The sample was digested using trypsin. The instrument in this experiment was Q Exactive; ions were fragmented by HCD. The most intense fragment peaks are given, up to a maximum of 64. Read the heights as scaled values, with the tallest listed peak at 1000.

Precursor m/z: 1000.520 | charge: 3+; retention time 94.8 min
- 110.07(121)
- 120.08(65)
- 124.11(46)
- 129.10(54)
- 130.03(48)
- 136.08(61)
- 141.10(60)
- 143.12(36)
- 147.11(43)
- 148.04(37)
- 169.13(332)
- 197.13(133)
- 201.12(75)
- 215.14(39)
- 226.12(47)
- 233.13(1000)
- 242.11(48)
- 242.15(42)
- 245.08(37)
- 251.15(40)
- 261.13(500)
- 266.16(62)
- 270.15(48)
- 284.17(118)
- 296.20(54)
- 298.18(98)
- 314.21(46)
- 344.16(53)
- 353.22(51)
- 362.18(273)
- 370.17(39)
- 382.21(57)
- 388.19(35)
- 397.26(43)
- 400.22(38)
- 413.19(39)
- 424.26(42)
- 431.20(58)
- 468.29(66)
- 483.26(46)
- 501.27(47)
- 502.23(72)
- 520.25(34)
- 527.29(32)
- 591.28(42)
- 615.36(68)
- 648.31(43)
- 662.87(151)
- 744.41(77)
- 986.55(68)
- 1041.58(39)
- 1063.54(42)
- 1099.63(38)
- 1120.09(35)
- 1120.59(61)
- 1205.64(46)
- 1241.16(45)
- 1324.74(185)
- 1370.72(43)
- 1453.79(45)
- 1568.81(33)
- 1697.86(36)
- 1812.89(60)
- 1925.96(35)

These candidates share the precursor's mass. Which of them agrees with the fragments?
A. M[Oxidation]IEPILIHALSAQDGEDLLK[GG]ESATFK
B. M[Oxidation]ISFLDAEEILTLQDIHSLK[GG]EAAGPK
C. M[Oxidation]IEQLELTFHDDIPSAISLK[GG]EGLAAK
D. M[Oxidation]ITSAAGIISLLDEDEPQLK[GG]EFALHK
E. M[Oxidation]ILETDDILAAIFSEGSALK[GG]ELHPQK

D fits best. b and y ions that find a matching peak: 2 for A, 2 for B, 3 for C, 22 for D and 2 for E.

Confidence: firm
Matched peaks: imm H 110.07; imm F 120.08; y1-H2O 129.10; y1 147.11; b2-CH4SO 197.13; internal IS 201.12; internal IT 215.14; internal PQ 226.12; a2 233.13; internal QL 242.15; internal DE 245.08; internal LH 251.15; b2 261.13; y2-H2O 266.16; y2 284.17; internal IIS-H2O 296.20; b3-CH4SO 298.18; internal IIS 314.21; b3-H2O 344.16; b3 362.18; y3 397.26; b4-H2O 431.20; y4 468.29; b5-H2O 502.23; b5 520.25; b6-CH4SO 527.29; b6 591.28; y5 615.36; b7 648.31; y10++ 662.87; y6 744.41; y7 986.55; y17++ 1063.54; y8 1099.63; y18++ 1120.09; y18++ isotope 1120.59; y10 1324.74; y11 1453.79; y12 1568.81; y13 1697.86; y14 1812.89; y15 1925.96